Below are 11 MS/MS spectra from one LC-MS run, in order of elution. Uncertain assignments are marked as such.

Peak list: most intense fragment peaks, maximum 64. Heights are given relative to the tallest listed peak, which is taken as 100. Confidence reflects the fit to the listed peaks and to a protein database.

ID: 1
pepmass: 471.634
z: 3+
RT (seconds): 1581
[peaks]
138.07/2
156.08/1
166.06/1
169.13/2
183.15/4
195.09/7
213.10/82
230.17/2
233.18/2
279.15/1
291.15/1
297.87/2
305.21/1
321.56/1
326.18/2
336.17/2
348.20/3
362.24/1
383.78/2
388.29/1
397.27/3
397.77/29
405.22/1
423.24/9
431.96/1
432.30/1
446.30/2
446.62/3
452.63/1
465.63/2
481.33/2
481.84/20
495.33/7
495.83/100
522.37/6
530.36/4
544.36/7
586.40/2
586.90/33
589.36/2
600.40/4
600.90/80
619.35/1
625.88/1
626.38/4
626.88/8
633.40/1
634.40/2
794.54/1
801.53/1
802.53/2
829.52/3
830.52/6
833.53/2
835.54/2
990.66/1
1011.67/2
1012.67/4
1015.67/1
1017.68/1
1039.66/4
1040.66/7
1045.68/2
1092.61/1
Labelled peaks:
- y2 +HG, 213.10
- y3 +I, 326.18
- y4 +P, 423.24
- y6 +PV, 619.35
- b1 +(+304.21)-G, 362.24
- b2 +K(+304.21), 794.54
- b2 2+, 397.77
- b3 2+ +P, 446.30
- b4 +V, 990.66
- b4 2+, 495.83
- b5 2+ +P, 544.36
- b6 2+ +I, 600.90
- y2-H2O, 195.09
- y4-H2O, 405.22
- precursor-H2O 3+, 465.63
- internal-PIH, 348.20
- internal-K(+304.21)P, 530.36
- intact tag, 305.21
Proposed peptides:
- (+304.21)-GK(+304.21)PVPIHG: near certain
Protein: 2',3'-cyclic-nucleotide 3'-phosphodiesterase (Cnp, P16330)
Residues: 400-407

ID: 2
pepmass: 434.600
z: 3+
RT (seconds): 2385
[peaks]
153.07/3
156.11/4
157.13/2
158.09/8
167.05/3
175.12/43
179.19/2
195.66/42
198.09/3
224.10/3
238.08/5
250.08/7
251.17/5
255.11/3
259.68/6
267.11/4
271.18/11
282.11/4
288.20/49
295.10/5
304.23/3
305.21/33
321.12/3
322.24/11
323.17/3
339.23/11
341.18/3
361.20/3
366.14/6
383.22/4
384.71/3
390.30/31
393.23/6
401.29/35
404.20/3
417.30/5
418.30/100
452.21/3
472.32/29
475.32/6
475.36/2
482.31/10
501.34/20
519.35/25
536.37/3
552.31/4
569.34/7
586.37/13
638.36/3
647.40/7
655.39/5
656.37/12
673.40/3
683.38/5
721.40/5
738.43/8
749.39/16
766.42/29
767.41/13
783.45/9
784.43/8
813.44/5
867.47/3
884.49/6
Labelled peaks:
- y1 +R, 175.12
- y2 +L, 288.20
- y3 +I, 401.29
- y4 +A, 472.32
- y5 +N, 586.37
- y6 +S(-18.01), 655.39
- y7 +Q, 783.45
- y8 +T, 884.49
- b1 +(+304.21)-I, 418.30
- b2 +T, 519.35
- b3 +Q, 647.40
- y1-NH3, 158.09
- y2-NH3, 271.18
- y5-NH3, 569.34
- y6-NH3, 638.36
- y7-NH3, 766.42
- y7-H2O 2+, 383.22
- y8-NH3, 867.47
- b2-H2O, 501.34
- b5-NH3, 813.44
- a1, 390.30
- internal-QS(-18.01), 198.09
- internal-S(-18.01)NA, 255.11
- intact tag, 305.21
Proposed peptides:
- (+304.21)-ITQS(-18.01)NAILR: very likely

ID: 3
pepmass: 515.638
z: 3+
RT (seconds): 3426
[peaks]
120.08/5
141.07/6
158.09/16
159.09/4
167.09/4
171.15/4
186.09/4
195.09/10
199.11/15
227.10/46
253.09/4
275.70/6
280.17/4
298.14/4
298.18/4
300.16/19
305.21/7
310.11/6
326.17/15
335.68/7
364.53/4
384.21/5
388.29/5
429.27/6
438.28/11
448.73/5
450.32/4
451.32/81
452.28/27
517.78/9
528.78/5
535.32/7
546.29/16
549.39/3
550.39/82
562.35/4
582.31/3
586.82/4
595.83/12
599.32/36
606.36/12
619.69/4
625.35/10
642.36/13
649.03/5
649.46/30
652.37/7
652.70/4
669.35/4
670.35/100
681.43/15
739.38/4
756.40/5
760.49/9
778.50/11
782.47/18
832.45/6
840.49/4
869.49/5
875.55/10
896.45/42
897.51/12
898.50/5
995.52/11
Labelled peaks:
- y1 +K(+304.21), 451.32
- y2 +V, 550.39
- y2 2+, 275.70
- y3 +V, 649.46
- y4 +E, 778.50
- y5 +P, 875.55
- y5 2+, 438.28
- b1 +(+304.21)-F, 452.28
- b2 +M(+15.99), 599.32
- b3 +A, 670.35
- b5 +PE, 896.45
- b6 +V, 995.52
- y4-H2O, 760.49
- y5-H2O 2+, 429.27
- b2-CH4SO, 535.32
- b3-CH4SO, 606.36
- b5-CH4SO, 832.45
- a3, 642.36
- internal-PE-CO, 199.11
- internal-PE, 227.10
- internal-APE, 298.14
- internal-PEV, 326.17
- immonium F, 120.08
- intact tag, 305.21
Proposed peptides:
- (+304.21)-FM(+15.99)APEVVK(+304.21): near certain
Protein: Peripheral plasma membrane protein CASK (Cask, O70589)
Residues: 185-192

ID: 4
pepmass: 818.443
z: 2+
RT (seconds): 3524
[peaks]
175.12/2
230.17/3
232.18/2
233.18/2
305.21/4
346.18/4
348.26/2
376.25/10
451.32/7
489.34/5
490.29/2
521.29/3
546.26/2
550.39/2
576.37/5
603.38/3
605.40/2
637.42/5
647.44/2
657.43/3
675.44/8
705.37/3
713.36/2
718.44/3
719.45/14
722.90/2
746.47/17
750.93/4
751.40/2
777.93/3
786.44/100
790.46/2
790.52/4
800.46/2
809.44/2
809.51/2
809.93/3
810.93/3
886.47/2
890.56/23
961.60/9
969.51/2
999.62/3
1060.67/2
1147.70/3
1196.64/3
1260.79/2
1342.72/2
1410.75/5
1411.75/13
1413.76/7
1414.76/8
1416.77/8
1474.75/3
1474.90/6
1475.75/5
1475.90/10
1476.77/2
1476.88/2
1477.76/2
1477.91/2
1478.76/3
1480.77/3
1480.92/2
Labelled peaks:
- y1 +R, 175.12
- y3 +NG, 346.18
- y5 +AE, 546.26
- y8 +NLL, 886.47
- b1 +(+304.21)-A, 376.25
- b2 +N, 490.29
- b3 +L, 603.38
- y9-CH4SO, 969.51
- y11-CH4SO, 1196.64
- b5-CH4SO, 800.46
- a1, 348.26
- precursor-CH4SO 2+, 786.44
- precursor-H2O 2+, 809.44
- precursor-NH3 2+, 809.93
- intact tag, 305.21
Proposed peptides:
- (+304.21)-ANLM(+15.99)NLLAENGR: likely

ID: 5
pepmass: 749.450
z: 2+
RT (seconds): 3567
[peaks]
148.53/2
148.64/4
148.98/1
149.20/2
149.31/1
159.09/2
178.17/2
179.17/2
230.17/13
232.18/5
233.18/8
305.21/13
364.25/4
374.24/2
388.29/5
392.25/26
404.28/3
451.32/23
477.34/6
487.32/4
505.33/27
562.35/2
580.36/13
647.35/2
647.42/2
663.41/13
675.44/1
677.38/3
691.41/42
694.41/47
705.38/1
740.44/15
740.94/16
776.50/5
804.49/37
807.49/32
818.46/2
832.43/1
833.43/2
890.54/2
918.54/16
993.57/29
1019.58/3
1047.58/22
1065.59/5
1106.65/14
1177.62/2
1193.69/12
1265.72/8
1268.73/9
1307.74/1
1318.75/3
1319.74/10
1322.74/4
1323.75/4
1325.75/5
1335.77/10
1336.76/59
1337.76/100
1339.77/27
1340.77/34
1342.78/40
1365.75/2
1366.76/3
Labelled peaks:
- y1 +K(+304.21), 451.32
- y2 +E, 580.36
- y3 +N, 694.41
- y4 +I, 807.49
- y5 +W, 993.57
- y6 +L, 1106.65
- b1 +(+304.21)-S, 392.25
- b2 +L, 505.33
- b3 +W, 691.41
- b4 +I, 804.49
- b5 +N, 918.54
- b6 +E, 1047.58
- y2-H2O, 562.35
- y3-NH3, 677.38
- b2-H2O, 487.32
- a1, 364.25
- a2, 477.34
- a3, 663.41
- a4, 776.50
- a5, 890.54
- a6, 1019.58
- precursor-H2O 2+, 740.44
- precursor-NH3 2+, 740.94
- immonium W, 159.09
- intact tag, 305.21
Proposed peptides:
- (+304.21)-SLWINEK(+304.21): near certain
Protein: Spectrin beta chain, non-erythrocytic 1 (Sptbn1, Q62261)
Residues: 1288-1294

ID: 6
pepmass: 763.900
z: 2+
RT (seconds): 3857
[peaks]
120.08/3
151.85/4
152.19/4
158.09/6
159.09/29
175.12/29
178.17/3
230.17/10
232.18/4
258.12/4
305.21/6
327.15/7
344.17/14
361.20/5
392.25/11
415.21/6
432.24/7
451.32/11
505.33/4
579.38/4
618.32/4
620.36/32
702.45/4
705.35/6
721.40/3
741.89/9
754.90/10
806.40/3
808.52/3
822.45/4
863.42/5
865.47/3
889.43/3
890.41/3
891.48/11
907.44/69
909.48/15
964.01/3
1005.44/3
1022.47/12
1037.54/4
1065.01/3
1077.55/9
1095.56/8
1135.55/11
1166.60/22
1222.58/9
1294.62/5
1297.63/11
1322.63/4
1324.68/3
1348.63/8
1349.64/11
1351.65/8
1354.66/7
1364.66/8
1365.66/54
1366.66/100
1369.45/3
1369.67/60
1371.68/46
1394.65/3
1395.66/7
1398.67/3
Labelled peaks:
- y1 +R, 175.12
- y2 +W, 361.20
- y3 +A, 432.24
- y4 +W, 618.32
- y5 +S, 705.35
- y6 +T, 806.40
- y7 +T, 907.44
- y8 +D, 1022.47
- y9 +L, 1135.55
- b1 +(+304.21)-S, 392.25
- b2 +L, 505.33
- b3 +D, 620.36
- b4 +T, 721.40
- b5 +T, 822.45
- b6 +S, 909.48
- b7 +W, 1095.56
- b8 +A, 1166.60
- y1-NH3, 158.09
- y2-NH3, 344.17
- y3-NH3, 415.21
- y7-H2O, 889.43
- y7-NH3, 890.41
- y8-NH3, 1005.44
- b6-H2O, 891.48
- b7-H2O, 1077.55
- precursor-H2O 2+, 754.90
- internal-WA, 258.12
- immonium W, 159.09
- intact tag, 305.21
Proposed peptides:
- (+304.21)-SLDTTSWAWR: near certain
Protein: Lysophospholipid acyltransferase LPCAT4 (Lpcat4, Q6NVG1)
Residues: 236-245

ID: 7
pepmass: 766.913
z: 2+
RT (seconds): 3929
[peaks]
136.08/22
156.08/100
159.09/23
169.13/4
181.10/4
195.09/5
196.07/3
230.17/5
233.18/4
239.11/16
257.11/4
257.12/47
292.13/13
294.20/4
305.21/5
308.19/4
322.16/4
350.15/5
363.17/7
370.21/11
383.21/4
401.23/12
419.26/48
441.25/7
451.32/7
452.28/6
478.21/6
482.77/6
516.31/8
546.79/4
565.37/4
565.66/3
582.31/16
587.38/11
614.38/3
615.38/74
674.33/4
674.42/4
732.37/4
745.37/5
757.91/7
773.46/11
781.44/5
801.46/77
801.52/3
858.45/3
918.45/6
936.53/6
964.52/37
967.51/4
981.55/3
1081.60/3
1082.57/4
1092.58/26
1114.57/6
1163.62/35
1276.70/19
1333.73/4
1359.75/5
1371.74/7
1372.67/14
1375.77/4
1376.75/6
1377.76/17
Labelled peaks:
- y1 +H, 156.08
- y2 +T, 257.12
- y3 +L, 370.21
- y4 +A, 441.25
- y6 +YQ, 732.37
- y7 +W, 918.45
- y9 +PV, 1114.57
- b1 +(+304.21)-N, 419.26
- b2 +P, 516.31
- b3 +V, 615.38
- b4 +W, 801.46
- b5 +Y, 964.52
- b6 +Q, 1092.58
- b7 +A, 1163.62
- b8 +L, 1276.70
- b9 +T, 1377.76
- y2-H2O, 239.11
- b9-H2O, 1359.75
- a3, 587.38
- a4, 773.46
- a5, 936.53
- precursor-H2O 2+, 757.91
- internal-YQ, 292.13
- internal-WY-CO, 322.16
- internal-WY, 350.15
- internal-YQA, 363.17
- internal-PVW, 383.21
- internal-WYQ, 478.21
- internal-PVWYQ, 674.33
- internal-PVWYQA, 745.37
- immonium Y, 136.08
- immonium W, 159.09
- intact tag, 305.21
Proposed peptides:
- (+304.21)-NPVWYQALTH: near certain
Protein: Importin-7 (Ipo7, Q9EPL8)
Residues: 973-982

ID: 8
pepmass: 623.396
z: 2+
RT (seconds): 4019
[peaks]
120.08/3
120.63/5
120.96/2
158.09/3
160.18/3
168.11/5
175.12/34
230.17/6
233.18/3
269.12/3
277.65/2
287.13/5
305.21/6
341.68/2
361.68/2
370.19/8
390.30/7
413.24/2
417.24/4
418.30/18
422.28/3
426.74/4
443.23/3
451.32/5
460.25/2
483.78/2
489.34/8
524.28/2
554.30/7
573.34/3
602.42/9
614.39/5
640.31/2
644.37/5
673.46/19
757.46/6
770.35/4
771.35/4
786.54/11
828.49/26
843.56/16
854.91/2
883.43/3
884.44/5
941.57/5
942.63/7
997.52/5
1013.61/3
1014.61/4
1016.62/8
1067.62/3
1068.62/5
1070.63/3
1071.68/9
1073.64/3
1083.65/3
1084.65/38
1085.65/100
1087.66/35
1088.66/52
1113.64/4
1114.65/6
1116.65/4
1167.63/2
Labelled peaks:
- y1 +R, 175.12
- y4 +GVE, 460.25
- y5 +L, 573.34
- y6 +A, 644.37
- y7 +L, 757.46
- y8 +A, 828.49
- b1 +(+304.21)-I, 418.30
- b2 +A, 489.34
- b3 +L, 602.42
- b4 +A, 673.46
- b5 +L, 786.54
- b6 +G, 843.56
- b7 +V, 942.63
- b8 +E, 1071.68
- y1-NH3, 158.09
- y2-NH3, 287.13
- y4-NH3, 443.23
- a1, 390.30
- precursor-H2O 2+, 614.39
- intact tag, 305.21
Proposed peptides:
- (+304.21)-IALALGVER: near certain

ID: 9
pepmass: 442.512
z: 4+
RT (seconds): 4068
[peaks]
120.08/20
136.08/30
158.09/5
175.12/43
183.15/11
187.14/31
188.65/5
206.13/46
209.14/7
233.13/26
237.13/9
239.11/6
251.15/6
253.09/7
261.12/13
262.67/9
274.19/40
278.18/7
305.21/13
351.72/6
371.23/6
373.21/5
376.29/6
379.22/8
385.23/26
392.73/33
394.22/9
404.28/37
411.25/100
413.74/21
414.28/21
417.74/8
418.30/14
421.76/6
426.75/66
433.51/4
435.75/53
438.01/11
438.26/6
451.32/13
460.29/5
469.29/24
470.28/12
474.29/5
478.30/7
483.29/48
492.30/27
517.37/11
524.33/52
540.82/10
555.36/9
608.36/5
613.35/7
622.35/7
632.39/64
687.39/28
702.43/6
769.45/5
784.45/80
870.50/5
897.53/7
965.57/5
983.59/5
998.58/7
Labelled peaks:
- y1 +R, 175.12
- y2 +V, 274.19
- y3 +H, 411.25
- y3 2+, 206.13
- y4 +L, 524.33
- y4 2+, 262.67
- y5 +Y, 687.39
- y6 +P, 784.45
- y6 2+, 392.73
- y7 +I, 897.53
- y8 +T, 998.58
- y9 3+ +H, 379.22
- b1 +(+304.21)-V, 404.28
- b2 +L, 517.37
- b3 +D, 632.39
- b4 +H, 769.45
- b4 2+, 385.23
- b5 +T, 870.50
- b5 2+, 435.75
- b6 +I, 983.59
- b6 2+, 492.30
- b7 2+ +P, 540.82
- b8 2+ +Y, 622.35
- y1-NH3, 158.09
- y3-NH3, 394.22
- b5-H2O 2+, 426.75
- b6-H2O, 965.57
- b6-H2O 2+, 483.29
- b8-H2O 2+, 613.35
- a1, 376.29
- precursor-H2O 4+, 438.01
- precursor-NH3 4+, 438.26
- internal-HV-CO, 209.14
- internal-PY-CO, 233.13
- internal-HV, 237.13
- internal-HT, 239.11
- internal-LH, 251.15
- internal-DH, 253.09
- internal-PY, 261.12
- immonium Y, 136.08
- intact tag, 305.21
Proposed peptides:
- (+304.21)-VLDHTIPYLHVR: near certain
Protein: Isovaleryl-CoA dehydrogenase, mitochondrial (Ivd, Q9JHI5)
Residues: 299-310

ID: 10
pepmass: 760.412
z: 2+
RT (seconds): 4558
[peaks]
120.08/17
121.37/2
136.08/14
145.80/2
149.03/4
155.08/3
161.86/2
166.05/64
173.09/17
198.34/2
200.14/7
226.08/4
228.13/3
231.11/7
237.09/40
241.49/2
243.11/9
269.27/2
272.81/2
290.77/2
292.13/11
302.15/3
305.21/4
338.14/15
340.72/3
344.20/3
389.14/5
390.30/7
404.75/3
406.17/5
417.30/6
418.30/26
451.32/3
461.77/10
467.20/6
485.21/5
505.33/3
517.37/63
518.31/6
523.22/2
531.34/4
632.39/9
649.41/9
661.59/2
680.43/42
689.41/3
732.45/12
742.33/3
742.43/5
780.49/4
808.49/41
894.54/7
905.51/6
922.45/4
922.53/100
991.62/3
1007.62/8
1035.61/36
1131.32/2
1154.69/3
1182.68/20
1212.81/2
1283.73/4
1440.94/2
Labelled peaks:
- y1 +M(+15.99), 166.05
- y2 +A, 237.09
- y3 +T, 338.14
- y4 +F, 485.21
- b1 +(+304.21)-L, 418.30
- b2 +V, 517.37
- b3 +Y, 680.43
- b4 +Q, 808.49
- b5 +N, 922.53
- b6 +I, 1035.61
- b7 +F, 1182.68
- b8 +T, 1283.73
- y2-CH4SO, 173.09
- y4-H2O, 467.20
- b5-NH3, 905.51
- a1, 390.30
- a4, 780.49
- a5, 894.54
- a6, 1007.62
- a7, 1154.69
- internal-NI-CO, 200.14
- internal-NI, 228.13
- internal-QN, 243.11
- internal-YQ, 292.13
- internal-YQN, 406.17
- immonium F, 120.08
- immonium Y, 136.08
- intact tag, 305.21
Proposed peptides:
- (+304.21)-LVYQNIFTAM(+15.99): near certain

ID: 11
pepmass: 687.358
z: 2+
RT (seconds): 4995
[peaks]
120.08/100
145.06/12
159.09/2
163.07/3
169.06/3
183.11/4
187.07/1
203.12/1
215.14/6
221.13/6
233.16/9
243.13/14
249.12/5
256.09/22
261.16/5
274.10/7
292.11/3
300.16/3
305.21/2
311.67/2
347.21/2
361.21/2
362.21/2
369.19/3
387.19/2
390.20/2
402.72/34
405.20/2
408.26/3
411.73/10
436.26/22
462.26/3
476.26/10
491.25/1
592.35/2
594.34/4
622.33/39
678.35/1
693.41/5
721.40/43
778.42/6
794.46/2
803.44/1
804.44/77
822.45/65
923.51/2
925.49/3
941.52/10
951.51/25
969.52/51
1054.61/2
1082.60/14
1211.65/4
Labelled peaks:
- y2 +GS, 163.07
- y3 +E, 292.11
- y4 +L, 405.20
- b1 +(+304.21)-M, 436.26
- b2 +W, 622.33
- b3 +V, 721.40
- b4 +T, 822.45
- b5 +F, 969.52
- b6 +L, 1082.60
- b7 +E, 1211.65
- y2-H2O, 145.06
- y3-H2O, 274.10
- y4-H2O, 387.19
- b4-H2O, 804.44
- b5-H2O, 951.51
- a1, 408.26
- a2, 594.34
- a3, 693.41
- a4, 794.46
- a5, 941.52
- a6, 1054.61
- precursor-H2O 2+, 678.35
- internal-EG-H2O, 169.06
- internal-EG, 187.07
- internal-LE-CO, 215.14
- internal-TF-CO, 221.13
- internal-FL-CO, 233.16
- internal-LE, 243.13
- internal-TF, 249.12
- internal-FL, 261.16
- internal-LEG, 300.16
- internal-TFL, 362.21
- internal-FLE, 390.20
- internal-TFLE, 491.25
- immonium F, 120.08
- immonium W, 159.09
- intact tag, 305.21
Proposed peptides:
- (+304.21)-MWVTFLEGS: near certain
Protein: Synaptojanin-1 (Synj1, Q8CHC4)
Residues: 938-946

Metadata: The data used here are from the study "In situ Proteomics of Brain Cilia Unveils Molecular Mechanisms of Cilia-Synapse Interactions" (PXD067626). Derived from Mus musculus. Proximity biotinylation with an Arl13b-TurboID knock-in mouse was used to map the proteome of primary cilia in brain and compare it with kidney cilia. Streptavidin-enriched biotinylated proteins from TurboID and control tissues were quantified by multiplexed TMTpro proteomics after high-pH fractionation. Experimental condition: extract: streptavidin-enriched biotinylated proteins; fraction: fraction 9. Peptides were produced with trypsin as the protease. Fragmentation method: HCD.